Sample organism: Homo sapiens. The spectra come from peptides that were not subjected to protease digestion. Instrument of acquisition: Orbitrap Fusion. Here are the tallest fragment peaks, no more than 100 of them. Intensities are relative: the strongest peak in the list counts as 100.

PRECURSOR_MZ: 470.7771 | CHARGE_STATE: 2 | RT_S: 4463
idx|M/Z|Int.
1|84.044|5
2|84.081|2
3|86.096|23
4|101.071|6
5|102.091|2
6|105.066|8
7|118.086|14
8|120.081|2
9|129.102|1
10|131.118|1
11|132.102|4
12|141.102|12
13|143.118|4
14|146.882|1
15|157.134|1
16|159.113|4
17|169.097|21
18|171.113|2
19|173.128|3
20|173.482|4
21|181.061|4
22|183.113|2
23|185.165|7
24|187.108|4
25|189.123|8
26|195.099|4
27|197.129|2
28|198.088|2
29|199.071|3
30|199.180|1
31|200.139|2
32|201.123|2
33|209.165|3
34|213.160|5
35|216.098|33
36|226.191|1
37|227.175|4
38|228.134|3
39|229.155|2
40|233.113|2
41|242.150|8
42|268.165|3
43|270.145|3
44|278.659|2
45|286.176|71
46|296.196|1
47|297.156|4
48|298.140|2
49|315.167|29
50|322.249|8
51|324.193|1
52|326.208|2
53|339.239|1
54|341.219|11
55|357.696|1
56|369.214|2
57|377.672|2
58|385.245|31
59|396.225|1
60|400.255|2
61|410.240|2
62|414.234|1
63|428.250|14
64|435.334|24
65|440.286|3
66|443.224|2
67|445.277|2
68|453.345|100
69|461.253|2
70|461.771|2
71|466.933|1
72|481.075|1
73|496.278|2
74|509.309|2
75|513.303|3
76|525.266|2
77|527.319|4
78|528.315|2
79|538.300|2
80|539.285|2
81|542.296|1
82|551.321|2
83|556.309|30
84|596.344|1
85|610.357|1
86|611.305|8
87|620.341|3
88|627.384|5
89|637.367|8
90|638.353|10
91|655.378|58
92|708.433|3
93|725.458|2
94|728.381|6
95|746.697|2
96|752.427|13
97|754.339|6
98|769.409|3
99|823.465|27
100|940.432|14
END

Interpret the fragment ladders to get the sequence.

Converting the precursor at m/z 470.7771 (2+) to neutral mass gives 939.540 Da.

Beginning at water plus a proton (19.018), read the y ions from the C-terminus:
y1 118.086: +99.068 = V
y2 189.123: +71.037 = A
y3 286.176: +97.053 = P
y4 385.245: +99.069 = V
y5 513.303: +128.058 = Q
y7 725.458: +212.155 = perhaps L/I + V (order unknown)
Remaining mass between the last y ion and MH+: 215.09 = perhaps N + T, or Q + S (order unknown)

With a proton (1.007) as the starting point, the b ladder from the N-terminus reads:
b2 216.098: +215.091 = perhaps N + T, or Q + S (order unknown)
b3 315.167: +99.069 = V
b4 428.250: +113.083 = L/I
b5 556.309: +128.059 = Q
b6 655.378: +99.069 = V
b7 752.427: +97.049 = P
b8 823.465: +71.038 = A
Mass difference, last b ion to MH+ minus H2O: 99.07 = V

The steps fix [gap 215.091]VLQVPAV, where a mass stands for residues that they leave open. I and L are not distinguished.

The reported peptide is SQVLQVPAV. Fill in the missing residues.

215.091 = SQ (calculated 215.091)
The peptide's calculated mass is 939.539 Da.

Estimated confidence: 99%
Identified fragments:
118.086  y1
189.123  y2
286.176  y3
385.245  y4
513.303  y5
725.458  y7
216.098  b2
315.167  b3
428.250  b4
556.309  b5
655.378  b6
752.427  b7
823.465  b8
171.113  y2-H2O
268.165  y3-H2O
496.278  y5-NH3
708.433  y7-NH3
198.088  b2-H2O
199.071  b2-NH3
297.156  b3-H2O
298.140  b3-NH3
410.240  b4-H2O
538.300  b5-H2O
539.285  b5-NH3
637.367  b6-H2O
638.353  b6-NH3
400.255  a4
528.315  a5
627.384  a6
461.771  p-H2O++
141.102  int PA-CO
169.097  int PA
185.165  int VL-CO
197.129  int VP
200.139  int QV-CO
213.160  int VL
228.134  int QV
242.150  int LQ
341.219  int QVL
396.225  int QVPA
440.286  int VLQV
84.044  immonium Q-NH3
86.096  immonium L/I
101.071  immonium Q